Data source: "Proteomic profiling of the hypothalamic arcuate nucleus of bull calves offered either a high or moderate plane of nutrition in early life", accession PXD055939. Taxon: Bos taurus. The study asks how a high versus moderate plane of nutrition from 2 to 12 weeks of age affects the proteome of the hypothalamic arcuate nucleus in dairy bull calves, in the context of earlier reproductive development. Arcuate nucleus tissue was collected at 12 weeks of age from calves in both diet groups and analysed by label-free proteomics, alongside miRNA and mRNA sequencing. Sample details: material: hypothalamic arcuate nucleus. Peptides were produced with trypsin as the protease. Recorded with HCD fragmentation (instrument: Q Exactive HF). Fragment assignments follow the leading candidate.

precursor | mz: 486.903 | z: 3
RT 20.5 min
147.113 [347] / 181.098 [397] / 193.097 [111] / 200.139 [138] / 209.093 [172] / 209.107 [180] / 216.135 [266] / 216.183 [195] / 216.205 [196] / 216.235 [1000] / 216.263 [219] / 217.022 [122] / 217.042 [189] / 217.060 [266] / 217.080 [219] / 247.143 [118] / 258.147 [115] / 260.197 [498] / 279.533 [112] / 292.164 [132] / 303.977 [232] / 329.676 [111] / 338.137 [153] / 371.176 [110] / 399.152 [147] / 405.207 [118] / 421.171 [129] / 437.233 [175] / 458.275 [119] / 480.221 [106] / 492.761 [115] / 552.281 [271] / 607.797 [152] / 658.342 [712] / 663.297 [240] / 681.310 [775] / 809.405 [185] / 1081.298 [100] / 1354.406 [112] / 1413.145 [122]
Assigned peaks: 147.113 [y1 +K] | 260.197 [y2 +L] | 658.342 [y6] | 329.676 [y6^2] | 437.233 [y8^2 +SK] | 552.281 [y10^2 +TE] | 492.761 [y9-H2O^2] | 607.797 [y11-H2O^2] | 209.093 [b2-H2O] | 338.137 [b3-H2O] | 399.152 [int. PGED]
Match: EPETESKPGEDLK, very likely, 90%
Formula: C61H99N15O26
Intensity explained: 31%
Cleavages seen: 5 of 12
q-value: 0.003
Species: Bos taurus
Order not fixed by the main ion series: E1-E3, T4-E5, S6-K7, P8-D11